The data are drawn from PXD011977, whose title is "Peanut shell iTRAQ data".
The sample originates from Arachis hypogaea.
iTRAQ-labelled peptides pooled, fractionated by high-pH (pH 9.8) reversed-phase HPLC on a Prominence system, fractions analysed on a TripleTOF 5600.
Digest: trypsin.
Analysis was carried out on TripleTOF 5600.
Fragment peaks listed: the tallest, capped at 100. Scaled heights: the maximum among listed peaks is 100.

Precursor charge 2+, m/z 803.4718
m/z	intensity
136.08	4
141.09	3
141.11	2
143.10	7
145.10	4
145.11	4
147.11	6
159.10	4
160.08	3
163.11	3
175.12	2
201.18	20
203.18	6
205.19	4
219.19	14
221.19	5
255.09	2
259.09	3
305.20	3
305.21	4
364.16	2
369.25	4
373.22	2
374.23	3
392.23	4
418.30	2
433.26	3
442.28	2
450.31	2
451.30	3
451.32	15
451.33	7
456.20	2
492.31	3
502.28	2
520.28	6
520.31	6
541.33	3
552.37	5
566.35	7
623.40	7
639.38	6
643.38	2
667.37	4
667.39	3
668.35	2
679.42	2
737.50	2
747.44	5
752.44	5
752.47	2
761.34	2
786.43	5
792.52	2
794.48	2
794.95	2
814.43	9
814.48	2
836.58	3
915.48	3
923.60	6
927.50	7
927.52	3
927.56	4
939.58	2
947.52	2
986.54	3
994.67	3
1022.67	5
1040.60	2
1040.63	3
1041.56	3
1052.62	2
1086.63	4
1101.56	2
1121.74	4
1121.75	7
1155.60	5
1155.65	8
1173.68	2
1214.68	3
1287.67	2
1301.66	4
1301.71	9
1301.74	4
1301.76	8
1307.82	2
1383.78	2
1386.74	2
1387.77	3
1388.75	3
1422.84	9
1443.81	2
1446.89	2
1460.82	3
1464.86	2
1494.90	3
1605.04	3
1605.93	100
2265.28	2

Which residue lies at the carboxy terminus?
That is lysine (K).

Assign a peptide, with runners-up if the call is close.
[iTRAQ8plex]-SQFFLIDK[iTRAQ8plex]
Confidence in the match: near certain
Competing matches: none

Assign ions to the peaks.
- 1605.93: p
- 451.32: y1
- 814.43: b4
- 1155.65: b7
- 566.35: y2
- 520.31: b2
- 639.38: a3
- 1086.63: y6
- 667.37: b3
- 927.52: b5
- 492.31: a2
- 794.48: p-H2O(2+)
- 1040.60: b6
- 794.95: p-NH3(2+)
- 939.58: y5
- 679.42: y3
- 792.52: y4

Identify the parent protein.
very-long-chain 3-oxoacyl-CoA synthase (Ahy_A01g000401, A0A445EKD7), residues 809 to 816; number of other genes with the same peptide: 2.

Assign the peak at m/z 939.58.
m/z 939.58 = y5; the last 5 residues (FLIDK), charge 1+.